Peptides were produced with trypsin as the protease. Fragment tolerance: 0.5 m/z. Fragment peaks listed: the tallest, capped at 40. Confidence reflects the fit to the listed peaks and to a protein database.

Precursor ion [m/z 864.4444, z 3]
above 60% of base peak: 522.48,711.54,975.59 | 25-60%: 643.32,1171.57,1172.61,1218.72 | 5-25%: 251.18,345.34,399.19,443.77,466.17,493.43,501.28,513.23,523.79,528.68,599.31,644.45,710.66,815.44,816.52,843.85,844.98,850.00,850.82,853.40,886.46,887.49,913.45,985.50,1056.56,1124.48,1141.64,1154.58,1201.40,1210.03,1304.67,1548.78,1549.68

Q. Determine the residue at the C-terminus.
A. R, that is, arginine.

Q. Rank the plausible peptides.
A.
- RGTGGVDTAAVADVYDISNIDRIGR, probability 99%

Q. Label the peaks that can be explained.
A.
- y3, 345.34
- y4, 501.28
- y4++, 251.18
- y8++, 466.17
- y9++, 522.48
- y12++, 710.66
- y15++, 853.40
- b7, 643.32
- b9, 815.44
- b10, 886.46
- b10++, 443.77
- b11, 985.50
- b11++, 493.43
- b12, 1056.56
- b12++, 528.68
- b13, 1171.57
- b16, 1548.78
- b22++, 1124.48
- y5-NH3, 599.31
- y8-NH3, 913.45
- y10-NH3, 1141.64
- y11-NH3, 1304.67
- b9-H2O++, 399.19
- b13-NH3, 1154.58
- b7 M+1, 644.45
- b9 M+1, 816.52
- b10 M+1, 887.49
- b13 M+1, 1172.61
- b16 M+1, 1549.68